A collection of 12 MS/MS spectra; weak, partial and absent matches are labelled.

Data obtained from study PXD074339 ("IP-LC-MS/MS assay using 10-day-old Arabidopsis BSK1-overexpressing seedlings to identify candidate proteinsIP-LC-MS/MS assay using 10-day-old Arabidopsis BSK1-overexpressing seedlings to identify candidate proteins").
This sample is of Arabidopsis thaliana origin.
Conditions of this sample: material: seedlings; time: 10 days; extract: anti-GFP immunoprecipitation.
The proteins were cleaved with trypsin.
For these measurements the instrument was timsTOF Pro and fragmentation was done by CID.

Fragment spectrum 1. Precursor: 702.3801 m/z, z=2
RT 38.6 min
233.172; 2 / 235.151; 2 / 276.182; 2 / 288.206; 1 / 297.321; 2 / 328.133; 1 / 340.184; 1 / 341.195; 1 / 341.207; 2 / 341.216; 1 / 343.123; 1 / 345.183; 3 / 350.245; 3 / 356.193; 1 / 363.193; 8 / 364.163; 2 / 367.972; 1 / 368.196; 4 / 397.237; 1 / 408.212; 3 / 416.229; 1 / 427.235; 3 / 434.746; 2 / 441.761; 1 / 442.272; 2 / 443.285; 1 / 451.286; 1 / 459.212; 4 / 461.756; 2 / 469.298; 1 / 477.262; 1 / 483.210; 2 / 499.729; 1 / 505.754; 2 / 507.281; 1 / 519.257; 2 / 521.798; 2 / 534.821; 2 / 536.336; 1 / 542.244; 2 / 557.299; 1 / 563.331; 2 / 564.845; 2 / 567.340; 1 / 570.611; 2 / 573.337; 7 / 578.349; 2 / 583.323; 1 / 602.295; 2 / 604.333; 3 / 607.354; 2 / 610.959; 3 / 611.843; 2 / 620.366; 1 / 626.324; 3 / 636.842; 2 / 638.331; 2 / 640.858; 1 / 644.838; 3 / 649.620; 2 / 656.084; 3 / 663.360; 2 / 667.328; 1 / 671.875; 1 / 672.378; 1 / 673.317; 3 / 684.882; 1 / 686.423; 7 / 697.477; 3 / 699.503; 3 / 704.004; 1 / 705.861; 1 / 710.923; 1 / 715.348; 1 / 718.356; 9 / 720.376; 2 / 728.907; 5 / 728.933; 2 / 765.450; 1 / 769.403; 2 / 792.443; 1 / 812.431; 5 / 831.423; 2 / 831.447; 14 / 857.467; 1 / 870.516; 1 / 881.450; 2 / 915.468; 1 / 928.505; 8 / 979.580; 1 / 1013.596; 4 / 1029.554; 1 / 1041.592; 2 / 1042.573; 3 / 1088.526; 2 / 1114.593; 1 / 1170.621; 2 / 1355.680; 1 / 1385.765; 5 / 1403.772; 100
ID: AFRVEDLPIESK, 0.90
Modifications: none | Calculated monoisotopic mass: 1402.7456 Da | Mass error: +0.0 ppm | Precursor neutral mass: 1402.746 Da
Assigned peaks: y3-H2O 345.183 | y3 363.193 | b7++ 416.229 | y5 573.337 | y6 686.423 | b6 718.356 | b7 831.447 | b8 928.505 | a9 1013.596 | y9 1029.554 | b9 1041.592 | b10 1170.621 | parent 1403.772

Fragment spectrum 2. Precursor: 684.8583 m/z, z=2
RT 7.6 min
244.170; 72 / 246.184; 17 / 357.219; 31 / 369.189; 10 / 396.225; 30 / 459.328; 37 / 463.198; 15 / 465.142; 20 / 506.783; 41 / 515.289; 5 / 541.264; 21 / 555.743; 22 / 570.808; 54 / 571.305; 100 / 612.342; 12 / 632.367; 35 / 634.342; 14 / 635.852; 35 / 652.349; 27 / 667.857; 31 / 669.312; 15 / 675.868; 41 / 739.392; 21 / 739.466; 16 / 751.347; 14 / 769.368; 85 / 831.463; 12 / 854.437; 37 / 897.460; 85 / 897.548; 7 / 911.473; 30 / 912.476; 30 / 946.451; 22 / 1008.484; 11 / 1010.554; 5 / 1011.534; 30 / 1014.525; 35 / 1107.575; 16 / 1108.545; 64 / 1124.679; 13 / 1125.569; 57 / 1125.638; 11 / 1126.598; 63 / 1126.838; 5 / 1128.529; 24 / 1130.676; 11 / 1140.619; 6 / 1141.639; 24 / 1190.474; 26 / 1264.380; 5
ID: VEKTGHSGTLDPK, 0.99
Modifications: none | Calculated monoisotopic mass: 1367.7045 Da | Mass error: -1.8 ppm | Precursor neutral mass: 1367.702 Da
Assigned peaks: y2 244.170 | b3 357.219 | b5 515.289 | y11++ 570.808 | y6-H2O 612.342 | b6-H2O 634.342 | b6 652.349 | parent-H2O++ 675.868 | b7 739.392 | y8 854.437 | b9 897.460 | y9 911.473 | y9 M+1 912.476 | b10 1010.554 | b11-H2O 1107.575 | b11-NH3 1108.545 | b11 1125.569 | y11 1140.619

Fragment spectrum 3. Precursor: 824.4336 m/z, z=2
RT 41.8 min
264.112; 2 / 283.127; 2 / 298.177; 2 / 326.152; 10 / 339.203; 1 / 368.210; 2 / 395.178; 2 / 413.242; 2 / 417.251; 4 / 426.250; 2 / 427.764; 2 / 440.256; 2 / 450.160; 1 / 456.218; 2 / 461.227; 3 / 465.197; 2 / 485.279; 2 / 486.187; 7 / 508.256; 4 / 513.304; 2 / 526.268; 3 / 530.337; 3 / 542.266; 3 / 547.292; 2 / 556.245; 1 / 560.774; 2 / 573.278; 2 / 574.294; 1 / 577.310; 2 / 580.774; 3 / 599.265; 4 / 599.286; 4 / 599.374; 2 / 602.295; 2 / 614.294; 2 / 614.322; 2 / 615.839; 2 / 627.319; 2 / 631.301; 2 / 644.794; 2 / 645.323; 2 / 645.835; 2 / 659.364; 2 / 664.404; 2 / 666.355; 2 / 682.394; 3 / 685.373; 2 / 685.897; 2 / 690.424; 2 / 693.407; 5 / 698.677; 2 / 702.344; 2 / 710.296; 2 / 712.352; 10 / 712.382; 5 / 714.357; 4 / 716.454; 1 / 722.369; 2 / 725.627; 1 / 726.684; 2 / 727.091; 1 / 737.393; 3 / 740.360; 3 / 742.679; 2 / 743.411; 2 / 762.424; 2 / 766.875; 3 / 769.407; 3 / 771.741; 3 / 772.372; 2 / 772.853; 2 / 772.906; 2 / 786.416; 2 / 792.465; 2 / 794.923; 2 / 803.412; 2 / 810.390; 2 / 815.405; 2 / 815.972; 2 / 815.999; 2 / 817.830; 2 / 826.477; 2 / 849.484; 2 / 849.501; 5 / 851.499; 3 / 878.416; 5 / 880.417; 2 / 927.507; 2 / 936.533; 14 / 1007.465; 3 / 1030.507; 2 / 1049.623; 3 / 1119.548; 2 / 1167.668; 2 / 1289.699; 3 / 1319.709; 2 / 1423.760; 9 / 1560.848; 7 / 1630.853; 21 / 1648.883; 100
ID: SHTC(+57.02)LLSGVYIGNVK, 0.99
Modifications: carbamidomethylation on C4 | Calculated monoisotopic mass: 1646.8450 Da | Mass error: +4.6 ppm | Organism: Arabidopsis thaliana | Precursor neutral mass: 1646.853 Da
Assigned peaks: b3 326.152 | y4 417.251 | b4 486.187 | y5-NH3 513.304 | y5 530.337 | b5 599.265 | y6 693.407 | b6 712.352 | y13++ 712.382 | y7 792.465 | y8 849.484 | y9 936.533 | y10 1049.623 | y13 1423.760 | y14 1560.848

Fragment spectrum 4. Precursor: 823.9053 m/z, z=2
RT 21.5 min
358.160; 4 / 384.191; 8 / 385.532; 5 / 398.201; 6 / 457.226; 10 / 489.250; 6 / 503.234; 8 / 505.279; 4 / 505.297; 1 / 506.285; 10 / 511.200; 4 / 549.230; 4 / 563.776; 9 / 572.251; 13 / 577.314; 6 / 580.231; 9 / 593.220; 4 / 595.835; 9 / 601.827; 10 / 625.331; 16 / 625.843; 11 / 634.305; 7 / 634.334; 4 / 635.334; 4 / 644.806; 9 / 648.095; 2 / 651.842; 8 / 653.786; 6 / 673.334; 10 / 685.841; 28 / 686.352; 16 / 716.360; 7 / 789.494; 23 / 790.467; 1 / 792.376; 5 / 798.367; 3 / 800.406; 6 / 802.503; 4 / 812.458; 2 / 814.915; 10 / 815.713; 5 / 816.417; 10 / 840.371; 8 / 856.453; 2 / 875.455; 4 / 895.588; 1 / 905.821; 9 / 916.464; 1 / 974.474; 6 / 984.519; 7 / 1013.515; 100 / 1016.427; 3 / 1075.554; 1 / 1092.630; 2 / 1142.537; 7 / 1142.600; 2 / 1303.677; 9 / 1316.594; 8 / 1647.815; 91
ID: YIVEEPPQDADSKR, 0.90
Modifications: none | Calculated monoisotopic mass: 1645.7948 Da | Mass error: +0.8 ppm | Precursor neutral mass: 1645.796 Da
Assigned peaks: y4 505.279 | b5 634.305 | y6-H2O 673.334 | y12++ 685.841 | parent-H2O++ 814.915 | y8 916.464 | y9 1013.515 | b10 1142.537

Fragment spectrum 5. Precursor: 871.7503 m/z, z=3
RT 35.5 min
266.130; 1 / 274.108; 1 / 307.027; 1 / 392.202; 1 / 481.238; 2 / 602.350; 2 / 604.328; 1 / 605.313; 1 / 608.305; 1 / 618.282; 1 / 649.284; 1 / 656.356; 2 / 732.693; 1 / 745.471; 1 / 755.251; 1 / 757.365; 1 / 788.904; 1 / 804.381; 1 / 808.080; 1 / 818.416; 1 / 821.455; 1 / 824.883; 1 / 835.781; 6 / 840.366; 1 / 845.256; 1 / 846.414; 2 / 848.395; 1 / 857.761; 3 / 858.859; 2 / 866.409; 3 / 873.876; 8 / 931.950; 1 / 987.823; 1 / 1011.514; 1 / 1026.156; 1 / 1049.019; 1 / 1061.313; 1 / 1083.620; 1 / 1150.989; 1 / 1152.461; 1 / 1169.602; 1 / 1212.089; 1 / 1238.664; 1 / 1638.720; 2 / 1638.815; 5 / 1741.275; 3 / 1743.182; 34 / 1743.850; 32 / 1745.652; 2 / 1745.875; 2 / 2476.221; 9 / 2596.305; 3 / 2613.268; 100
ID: HGAGPTSLSDDMQNLDINKTNTQR, 0.60
Precursor neutral mass: 2612.229 Da
Assigned peaks: b3 266.130 | b13++ 649.284 | y23 2476.221

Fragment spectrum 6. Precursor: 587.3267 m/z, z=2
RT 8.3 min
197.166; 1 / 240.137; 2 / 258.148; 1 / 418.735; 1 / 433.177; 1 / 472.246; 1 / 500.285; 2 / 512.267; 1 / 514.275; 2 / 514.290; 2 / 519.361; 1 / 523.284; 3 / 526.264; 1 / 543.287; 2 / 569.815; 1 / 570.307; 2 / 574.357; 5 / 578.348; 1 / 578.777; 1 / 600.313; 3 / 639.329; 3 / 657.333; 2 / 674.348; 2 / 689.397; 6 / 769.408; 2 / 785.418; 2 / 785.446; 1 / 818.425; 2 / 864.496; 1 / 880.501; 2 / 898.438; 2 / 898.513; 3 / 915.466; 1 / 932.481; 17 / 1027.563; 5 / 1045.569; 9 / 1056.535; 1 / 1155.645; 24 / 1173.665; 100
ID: KLNEDGKLEK, 0.99
Modifications: none | Calculated monoisotopic mass: 1172.6401 Da | Mass error: -1.1 ppm | Precursor neutral mass: 1172.639 Da
Assigned peaks: y2-H2O 258.148 | b9++ 514.275 | y9++ 523.284 | y5 574.357 | b5 600.313 | b6 657.333 | y6 689.397 | b7 785.418 | y7 818.425 | b8-H2O 880.501 | b8 898.513 | y8-NH3 915.466 | y8 932.481 | b9 1027.563 | y9 1045.569 | parent 1173.665

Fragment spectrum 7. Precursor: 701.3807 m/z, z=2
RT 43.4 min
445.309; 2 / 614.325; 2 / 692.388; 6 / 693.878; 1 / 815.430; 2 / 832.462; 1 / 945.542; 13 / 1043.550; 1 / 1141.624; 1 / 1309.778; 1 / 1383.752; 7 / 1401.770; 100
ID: EIVDLC(+57.02)LDRIR, 0.90
Modifications: carbamidomethylation on C6 | Calculated monoisotopic mass: 1400.7446 Da | Mass error: +1.6 ppm | Precursor neutral mass: 1400.747 Da
Assigned peaks: b10++ 614.325 | parent-H2O++ 692.388 | y6-NH3 815.430 | y6 832.462 | y7 945.542 | y8-NH3 1043.550 | y9-H2O 1141.624

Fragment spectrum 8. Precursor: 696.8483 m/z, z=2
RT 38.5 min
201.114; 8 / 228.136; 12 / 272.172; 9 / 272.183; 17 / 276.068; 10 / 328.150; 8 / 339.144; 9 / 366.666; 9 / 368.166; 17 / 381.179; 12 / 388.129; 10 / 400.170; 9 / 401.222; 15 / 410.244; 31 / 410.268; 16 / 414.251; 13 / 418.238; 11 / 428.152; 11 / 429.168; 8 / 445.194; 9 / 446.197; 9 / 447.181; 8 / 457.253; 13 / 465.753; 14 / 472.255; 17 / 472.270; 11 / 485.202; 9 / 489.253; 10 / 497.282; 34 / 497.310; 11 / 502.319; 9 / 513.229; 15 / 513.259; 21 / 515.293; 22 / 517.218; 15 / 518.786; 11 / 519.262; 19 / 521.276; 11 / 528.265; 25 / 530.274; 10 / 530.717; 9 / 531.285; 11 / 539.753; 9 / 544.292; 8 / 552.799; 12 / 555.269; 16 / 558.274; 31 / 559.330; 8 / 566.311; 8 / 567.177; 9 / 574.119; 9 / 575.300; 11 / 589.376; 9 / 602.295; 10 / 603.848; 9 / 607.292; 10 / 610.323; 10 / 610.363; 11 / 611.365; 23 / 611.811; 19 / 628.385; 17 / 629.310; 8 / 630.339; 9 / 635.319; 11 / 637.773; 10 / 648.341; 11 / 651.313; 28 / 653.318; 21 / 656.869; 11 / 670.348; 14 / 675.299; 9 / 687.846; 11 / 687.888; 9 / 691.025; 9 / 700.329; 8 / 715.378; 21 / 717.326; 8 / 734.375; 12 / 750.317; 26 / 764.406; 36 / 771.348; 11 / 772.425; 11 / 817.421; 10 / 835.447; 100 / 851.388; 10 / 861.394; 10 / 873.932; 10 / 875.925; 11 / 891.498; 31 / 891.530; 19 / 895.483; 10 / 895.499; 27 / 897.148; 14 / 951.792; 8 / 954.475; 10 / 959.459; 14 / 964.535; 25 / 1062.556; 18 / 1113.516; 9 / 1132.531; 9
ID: GIC(+57.02)NIALYSEPR, 0.99
Modifications: carbamidomethylation on C3 | Calculated monoisotopic mass: 1391.6867 Da | Mass error: -3.4 ppm | Organism: Arabidopsis thaliana | Precursor neutral mass: 1391.682 Da
Assigned peaks: y2 272.172 | y3 401.222 | b4-NH3 428.152 | b4 445.194 | y8-H2O++ 465.753 | b5 558.274 | y10++ 611.811 | b6 629.310 | y5 651.313 | parent-H2O++ 687.846 | y6 764.406 | y7-H2O 817.421 | y7 835.447 | y9 1062.556

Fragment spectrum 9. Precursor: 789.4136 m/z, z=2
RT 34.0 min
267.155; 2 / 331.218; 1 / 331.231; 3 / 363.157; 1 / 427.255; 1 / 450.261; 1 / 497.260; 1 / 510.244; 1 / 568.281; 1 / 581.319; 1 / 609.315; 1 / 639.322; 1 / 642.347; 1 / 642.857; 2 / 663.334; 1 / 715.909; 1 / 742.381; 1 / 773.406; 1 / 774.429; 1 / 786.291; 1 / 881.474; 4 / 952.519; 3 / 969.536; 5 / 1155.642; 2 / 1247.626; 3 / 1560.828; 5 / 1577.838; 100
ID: FFQSVAPGGLAGDRR, 0.90
Modifications: none | Calculated monoisotopic mass: 1576.8110 Da | Mass error: +1.0 ppm | Precursor neutral mass: 1576.813 Da
Assigned peaks: a2 267.155 | y2 331.231 | b4 510.244 | a5 581.319 | b5 609.315 | y13++ 642.347 | b6-NH3 663.334 | y9-NH3 881.474 | y10-NH3 952.519 | y10 969.536 | y12 1155.642 | b13 1247.626 | parent 1577.838

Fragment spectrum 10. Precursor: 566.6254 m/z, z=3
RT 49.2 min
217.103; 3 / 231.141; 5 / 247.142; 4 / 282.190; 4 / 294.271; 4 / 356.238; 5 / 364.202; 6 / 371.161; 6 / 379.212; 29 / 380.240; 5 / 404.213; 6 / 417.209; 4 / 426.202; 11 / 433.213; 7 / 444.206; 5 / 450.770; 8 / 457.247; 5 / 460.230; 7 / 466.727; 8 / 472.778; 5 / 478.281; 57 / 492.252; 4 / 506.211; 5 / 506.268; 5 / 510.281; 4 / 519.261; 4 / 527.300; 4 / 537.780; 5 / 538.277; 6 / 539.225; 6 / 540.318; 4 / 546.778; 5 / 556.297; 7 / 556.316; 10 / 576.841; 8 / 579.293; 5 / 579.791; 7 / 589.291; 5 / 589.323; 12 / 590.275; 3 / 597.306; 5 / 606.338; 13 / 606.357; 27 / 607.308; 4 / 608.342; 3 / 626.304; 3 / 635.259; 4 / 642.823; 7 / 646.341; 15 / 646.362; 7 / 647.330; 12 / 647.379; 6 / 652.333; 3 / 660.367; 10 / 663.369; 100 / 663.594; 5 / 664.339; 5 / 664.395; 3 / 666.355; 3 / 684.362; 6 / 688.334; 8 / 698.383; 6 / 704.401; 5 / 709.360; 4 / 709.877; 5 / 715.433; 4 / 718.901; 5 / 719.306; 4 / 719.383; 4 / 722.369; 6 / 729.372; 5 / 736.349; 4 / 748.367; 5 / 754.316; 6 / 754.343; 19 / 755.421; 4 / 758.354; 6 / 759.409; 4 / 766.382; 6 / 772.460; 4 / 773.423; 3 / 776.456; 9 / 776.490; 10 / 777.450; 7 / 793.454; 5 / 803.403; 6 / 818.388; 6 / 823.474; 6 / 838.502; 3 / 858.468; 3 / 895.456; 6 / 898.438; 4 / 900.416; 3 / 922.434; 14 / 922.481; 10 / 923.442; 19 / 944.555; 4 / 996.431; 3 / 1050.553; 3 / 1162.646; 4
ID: FDSKFEPALGQVFGR, 0.99
Modifications: none | Calculated monoisotopic mass: 1696.8573 Da | Mass error: -1.7 ppm | Precursor neutral mass: 1696.854 Da
Assigned peaks: y3 379.212 | b7++ 426.202 | b4-H2O 460.230 | y9++ 472.778 | y4 478.281 | int. SKFE 492.252 | b10-H2O++ 537.780 | b10-H2O++ M+1 538.277 | b10++ 546.778 | y5-NH3 589.323 | y5 606.338 | y6-NH3 646.341 | y6 663.369 | y12-NH3++ 666.355 | y13-NH3++ 709.877 | b6-H2O 736.349 | b6 754.343 | y7-NH3 759.409 | y7 776.456 | b8 922.434 | y9 944.555

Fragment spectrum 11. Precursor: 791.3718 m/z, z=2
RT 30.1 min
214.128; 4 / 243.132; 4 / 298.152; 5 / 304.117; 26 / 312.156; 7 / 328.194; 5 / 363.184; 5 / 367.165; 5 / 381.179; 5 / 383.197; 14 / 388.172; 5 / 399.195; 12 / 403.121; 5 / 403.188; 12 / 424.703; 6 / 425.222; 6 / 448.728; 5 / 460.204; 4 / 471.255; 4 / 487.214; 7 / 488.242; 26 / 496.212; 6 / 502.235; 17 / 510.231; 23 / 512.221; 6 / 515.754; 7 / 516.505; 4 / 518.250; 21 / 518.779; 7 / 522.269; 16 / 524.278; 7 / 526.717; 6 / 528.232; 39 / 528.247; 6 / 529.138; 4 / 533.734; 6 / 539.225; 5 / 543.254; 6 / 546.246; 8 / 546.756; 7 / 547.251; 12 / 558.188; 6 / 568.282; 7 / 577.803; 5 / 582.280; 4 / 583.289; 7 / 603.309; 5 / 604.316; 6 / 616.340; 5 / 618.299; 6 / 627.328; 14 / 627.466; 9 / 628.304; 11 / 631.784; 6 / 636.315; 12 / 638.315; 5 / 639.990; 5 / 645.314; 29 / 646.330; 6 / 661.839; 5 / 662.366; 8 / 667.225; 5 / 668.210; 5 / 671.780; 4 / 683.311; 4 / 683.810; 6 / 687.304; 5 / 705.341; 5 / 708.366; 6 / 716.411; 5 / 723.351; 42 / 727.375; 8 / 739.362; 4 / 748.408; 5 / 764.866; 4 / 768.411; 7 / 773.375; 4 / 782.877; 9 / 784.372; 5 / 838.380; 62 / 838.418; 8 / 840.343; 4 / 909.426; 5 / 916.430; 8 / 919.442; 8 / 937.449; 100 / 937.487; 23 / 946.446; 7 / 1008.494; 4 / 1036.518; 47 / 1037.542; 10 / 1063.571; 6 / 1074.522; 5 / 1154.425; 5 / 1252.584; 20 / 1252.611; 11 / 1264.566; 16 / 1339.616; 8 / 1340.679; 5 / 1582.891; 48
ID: ELSSEVVDSNPYSR, 0.99
Modifications: none | Calculated monoisotopic mass: 1580.7318 Da | Mass error: -1.8 ppm | Precursor neutral mass: 1580.729 Da
Assigned peaks: b2 243.132 | int. SSE 304.117 | b3-H2O 312.156 | b4-H2O 399.195 | int. SSEV 403.188 | y3 425.222 | a5 518.250 | y4 522.269 | b5-H2O 528.232 | b5 546.246 | y10++ 583.289 | y5-H2O 618.299 | y5 636.315 | b6 645.314 | y6-H2O 705.341 | y6 723.351 | parent-NH3++ 782.877 | y7 838.380 | y8-H2O 919.442 | y8 937.449 | b9 946.446 | y9 1036.518 | y11 1252.584 | y12 1339.616

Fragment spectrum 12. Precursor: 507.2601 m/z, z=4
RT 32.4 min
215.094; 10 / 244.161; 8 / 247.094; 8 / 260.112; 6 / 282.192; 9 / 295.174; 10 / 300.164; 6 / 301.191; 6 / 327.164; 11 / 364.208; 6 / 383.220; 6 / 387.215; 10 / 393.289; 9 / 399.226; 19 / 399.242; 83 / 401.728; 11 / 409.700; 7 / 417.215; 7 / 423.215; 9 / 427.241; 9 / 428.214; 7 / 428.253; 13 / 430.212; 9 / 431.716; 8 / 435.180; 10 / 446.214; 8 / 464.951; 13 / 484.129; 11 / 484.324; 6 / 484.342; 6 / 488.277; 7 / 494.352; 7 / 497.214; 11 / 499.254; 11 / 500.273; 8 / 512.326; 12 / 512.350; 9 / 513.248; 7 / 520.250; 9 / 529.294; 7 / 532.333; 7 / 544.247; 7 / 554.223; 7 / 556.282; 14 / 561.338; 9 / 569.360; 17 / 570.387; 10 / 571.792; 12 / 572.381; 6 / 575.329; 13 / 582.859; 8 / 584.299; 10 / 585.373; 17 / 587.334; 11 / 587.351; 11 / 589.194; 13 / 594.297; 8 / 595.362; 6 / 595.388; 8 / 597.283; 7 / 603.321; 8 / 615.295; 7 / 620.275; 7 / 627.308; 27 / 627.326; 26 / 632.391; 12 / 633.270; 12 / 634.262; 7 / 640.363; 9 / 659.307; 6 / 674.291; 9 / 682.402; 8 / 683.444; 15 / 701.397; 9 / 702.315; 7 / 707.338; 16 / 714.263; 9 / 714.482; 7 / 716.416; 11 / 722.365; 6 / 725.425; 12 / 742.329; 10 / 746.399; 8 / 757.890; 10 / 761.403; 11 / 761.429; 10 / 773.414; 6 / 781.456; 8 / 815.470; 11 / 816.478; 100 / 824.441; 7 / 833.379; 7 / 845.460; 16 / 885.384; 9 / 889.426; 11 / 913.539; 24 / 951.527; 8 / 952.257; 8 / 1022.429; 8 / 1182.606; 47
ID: RIEITC(+57.02)AAC(+57.02)GGHLGHVFK, 0.90
Modifications: carbamidomethylation on C6 and carbamidomethylation on C9 | Calculated monoisotopic mass: 2025.0037 Da | Mass error: +3.8 ppm | Precursor neutral mass: 2025.011 Da
Assigned peaks: b3 399.242 | b4 512.326 | y10++ 556.282 | y5 587.334 | b5-H2O 595.362 | b17+++ 627.308 | y12++ 627.326 | y13++ 707.338 | b6 773.414 | y9 951.527 | y11 1182.606